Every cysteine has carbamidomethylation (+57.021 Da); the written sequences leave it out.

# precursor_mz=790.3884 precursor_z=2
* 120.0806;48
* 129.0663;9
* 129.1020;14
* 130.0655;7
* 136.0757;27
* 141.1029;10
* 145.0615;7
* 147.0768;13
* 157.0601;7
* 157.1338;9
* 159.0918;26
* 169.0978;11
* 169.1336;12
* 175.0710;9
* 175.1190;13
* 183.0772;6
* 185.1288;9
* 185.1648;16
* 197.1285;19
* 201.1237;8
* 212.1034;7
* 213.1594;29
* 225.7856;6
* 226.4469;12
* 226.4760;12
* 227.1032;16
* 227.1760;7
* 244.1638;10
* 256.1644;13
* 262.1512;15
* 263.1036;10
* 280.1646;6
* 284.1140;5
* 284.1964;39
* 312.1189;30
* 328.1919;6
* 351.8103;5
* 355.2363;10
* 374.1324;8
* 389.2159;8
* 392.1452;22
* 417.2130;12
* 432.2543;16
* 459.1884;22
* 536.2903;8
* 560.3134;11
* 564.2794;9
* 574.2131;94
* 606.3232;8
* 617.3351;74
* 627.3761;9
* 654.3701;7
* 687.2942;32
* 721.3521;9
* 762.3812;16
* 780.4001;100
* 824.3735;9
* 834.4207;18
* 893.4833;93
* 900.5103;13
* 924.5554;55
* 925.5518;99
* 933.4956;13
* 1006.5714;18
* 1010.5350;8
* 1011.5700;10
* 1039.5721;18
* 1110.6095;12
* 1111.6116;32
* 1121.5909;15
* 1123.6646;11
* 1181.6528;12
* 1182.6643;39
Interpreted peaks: 175.1190 y1, 262.1512 y2, 432.2543 y4, 560.3134 y5, 617.3351 y6, 780.4001 y7, 893.4833 y8, 1006.5714 y9, 1121.5909 y10, 183.0772 b2, 312.1189 b3, 459.1884 b4, 574.2131 b5, 687.2942 b6, 762.3812 y7-18, 201.1237 int IS, 227.1760 int IL, 263.1036 int FD, 374.1324 int EFD-18, 392.1452 int EFD, 120.0806 immonium F, 136.0757 immonium Y
Peptide call: [-17.0265]-QAEFDILYGQGISR
Confidence in the match: near certain
Lower-ranked matches: n/a
Mods: cyclisation to pyroglutamate on the N-terminus; Molecular formula: C71H106N18O23; Monoisotopic mass: 1578.7678 Da; Error: -3.5 ppm; Intensity explained: 47%; Measured neutral mass: 1578.762 Da
Looks chimeric with: VLALAADPSLPLLER, 2+, precursor 789.47. Ions: 213.1594 b2, 284.1964 b3, 924.5554 y8, 1039.5721 y9, 1110.6095 y10, 1181.6528 y11

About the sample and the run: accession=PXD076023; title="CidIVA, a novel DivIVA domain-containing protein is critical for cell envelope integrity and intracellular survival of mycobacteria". The sample: organism: Mycobacterium smegmatis; material: cell lysate immunoprecipitate; treatment: anti-FLAG pull-down; time: 12 h growth. Enzyme used for proteolysis: trypsin. The peptide ions were fragmented by HCD; the mass spectrometer was orbitrap.